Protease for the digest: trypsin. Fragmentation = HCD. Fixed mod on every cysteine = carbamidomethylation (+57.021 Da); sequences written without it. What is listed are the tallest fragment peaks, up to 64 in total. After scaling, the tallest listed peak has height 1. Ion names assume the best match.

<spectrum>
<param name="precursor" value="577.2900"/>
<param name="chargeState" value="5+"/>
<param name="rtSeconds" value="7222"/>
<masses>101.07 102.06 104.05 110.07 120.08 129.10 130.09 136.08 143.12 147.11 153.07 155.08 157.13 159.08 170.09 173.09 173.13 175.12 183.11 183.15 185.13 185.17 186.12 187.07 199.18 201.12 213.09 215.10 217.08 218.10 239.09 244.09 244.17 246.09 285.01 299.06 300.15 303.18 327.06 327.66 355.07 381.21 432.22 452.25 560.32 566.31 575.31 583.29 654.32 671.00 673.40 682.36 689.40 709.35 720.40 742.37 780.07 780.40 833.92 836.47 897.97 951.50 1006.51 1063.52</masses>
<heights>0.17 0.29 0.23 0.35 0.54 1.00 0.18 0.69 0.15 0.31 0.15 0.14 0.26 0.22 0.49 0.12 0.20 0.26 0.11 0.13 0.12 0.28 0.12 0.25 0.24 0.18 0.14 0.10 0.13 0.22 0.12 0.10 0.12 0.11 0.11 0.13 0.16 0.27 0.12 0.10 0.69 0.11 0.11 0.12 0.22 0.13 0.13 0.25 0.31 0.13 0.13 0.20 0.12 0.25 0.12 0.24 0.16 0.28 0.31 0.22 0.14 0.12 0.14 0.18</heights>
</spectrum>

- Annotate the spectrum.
  175.12: y1 | 303.18: y2 | 432.22: y3 | 560.32: y4 | 673.40: y5 | 836.47: y6 | 833.92: y13^2+ | 897.97: y14^2+ | 671.00: y16^3+ | 1063.52: y17^2+ | 709.35: y17^3+ | 742.37: y18^3+ | 780.07: y19^3+ | 246.09: b2 | 218.10: a2 | 300.15: DAI internal | 101.07: Q immonium | 102.06: E immonium | 104.05: M immonium | 136.08: Y immonium | 780.40: y19^3+ isotope

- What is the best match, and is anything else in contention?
  NMDAIIVDSEKTGRDCIQYIKEQR, probability 99%

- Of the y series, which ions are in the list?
  y1, y2, y3, y4, y5, y6, y13, y14, y16, y17, y18 and y19.

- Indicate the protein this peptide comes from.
  Structural maintenance of chromosomes protein 1A (SMC1A, Q14683), residues 541 to 564.

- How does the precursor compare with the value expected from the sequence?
  The m/z should be 577.2885 in theory, so the error is +2.6 ppm.